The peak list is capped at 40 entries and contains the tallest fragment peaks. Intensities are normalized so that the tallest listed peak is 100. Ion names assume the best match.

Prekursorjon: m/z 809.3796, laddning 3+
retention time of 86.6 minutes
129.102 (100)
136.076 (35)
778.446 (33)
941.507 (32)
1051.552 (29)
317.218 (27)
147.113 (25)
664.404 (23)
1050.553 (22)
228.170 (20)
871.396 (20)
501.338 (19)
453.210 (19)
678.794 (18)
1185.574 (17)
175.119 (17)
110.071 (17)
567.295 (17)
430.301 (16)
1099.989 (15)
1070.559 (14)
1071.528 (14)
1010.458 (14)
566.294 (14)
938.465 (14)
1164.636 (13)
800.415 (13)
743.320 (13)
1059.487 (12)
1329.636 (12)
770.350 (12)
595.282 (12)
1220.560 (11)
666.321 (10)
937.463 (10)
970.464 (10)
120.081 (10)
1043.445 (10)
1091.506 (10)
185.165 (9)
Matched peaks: 147.113 is y1 +K, 317.218 is y3 +GL, 430.301 is y4 +L, 501.338 is y5 +A, 664.404 is y6 +Y, 778.446 is y7 +N, 941.507 is y8 +Y, 1070.559 is y9 +E, 1185.574 is y10 +D, 1329.636 is y12 +GS, 1043.445 is y19++, 1099.989 is y20++ +I, 228.170 is b2 +VK, 1010.458 is b9, 678.794 is b13++, 743.320 is b14++ +E, 129.102 is y1-H2O, 110.071 is imm H, 136.076 is imm Y
Candidate sequences:
#1 VKIEGHC(cam)DASGSDEYNYALGLK [very strong, 99%]
Modifications: carbamidomethylation on C7; Molecular formula: C104H160N28O37S; Monoisotopic mass: 2425.1220 Da; Precursor mass error: -2.1 ppm; Matched intensity: 61%; Bonds covered: 13 of 21; Residues whose order the peaks leave open: V1-K2, E4-A9, G11-S12, G20-L21

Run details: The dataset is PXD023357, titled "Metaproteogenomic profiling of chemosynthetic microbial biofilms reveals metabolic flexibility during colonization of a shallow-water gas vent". The sample: organism: microbial mat metagenome (Epsilon- and Gammaproteobacteria); material: filamentous microbial biofilm; setting: shallow-water marine gas vent, about 3 m depth; extract: total protein, Laemmli buffer and urea, in-gel trypsin digest; method: label-free nanoLC-MS/MS, C18, Q Exactive HF, data-dependent acquisition. Peptides were generated by digestion with trypsin.